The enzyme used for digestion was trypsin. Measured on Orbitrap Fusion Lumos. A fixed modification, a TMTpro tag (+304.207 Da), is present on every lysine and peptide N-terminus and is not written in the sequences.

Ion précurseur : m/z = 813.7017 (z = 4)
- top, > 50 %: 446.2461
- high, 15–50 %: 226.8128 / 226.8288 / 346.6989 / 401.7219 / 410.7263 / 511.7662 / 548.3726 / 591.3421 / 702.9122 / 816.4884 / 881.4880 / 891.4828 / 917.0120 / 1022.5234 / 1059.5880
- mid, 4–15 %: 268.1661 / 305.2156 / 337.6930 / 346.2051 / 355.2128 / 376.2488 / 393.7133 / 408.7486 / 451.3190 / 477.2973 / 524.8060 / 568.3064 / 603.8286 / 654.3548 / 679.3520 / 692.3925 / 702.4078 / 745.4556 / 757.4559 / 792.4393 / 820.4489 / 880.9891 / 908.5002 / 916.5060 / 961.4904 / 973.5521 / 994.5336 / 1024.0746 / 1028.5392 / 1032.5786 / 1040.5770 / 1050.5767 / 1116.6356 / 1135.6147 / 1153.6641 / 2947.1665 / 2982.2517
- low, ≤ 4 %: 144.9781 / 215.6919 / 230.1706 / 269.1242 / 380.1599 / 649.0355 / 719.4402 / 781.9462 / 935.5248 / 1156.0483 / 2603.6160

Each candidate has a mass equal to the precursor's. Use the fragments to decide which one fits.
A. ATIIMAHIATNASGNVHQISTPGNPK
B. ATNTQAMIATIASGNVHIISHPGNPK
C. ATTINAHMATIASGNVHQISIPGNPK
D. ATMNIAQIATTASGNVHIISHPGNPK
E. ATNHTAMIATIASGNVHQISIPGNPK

Option B.

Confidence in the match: confident
What each peak is: 269.1242 internal PGN, 305.2156 tag ion, 376.2488 b1, 408.7486 y5²⁺, 451.3190 y1, 477.2973 b2, 548.3726 y2, 591.3421 b3, 649.0355 y16³⁺, 692.3925 b4, 702.4078 y10²⁺, 719.4402 y4, 816.4884 y5, 820.4489 b5, 880.9891 y14²⁺, 881.4880 y14²⁺ iso1, 891.4828 b6, 916.5060 y15²⁺, 917.0120 y15²⁺ iso1, 994.5336 a7, 1022.5234 b7, 1040.5770 y7, 1050.5767 y18-NH3²⁺, 1135.6147 b8, 1153.6641 y8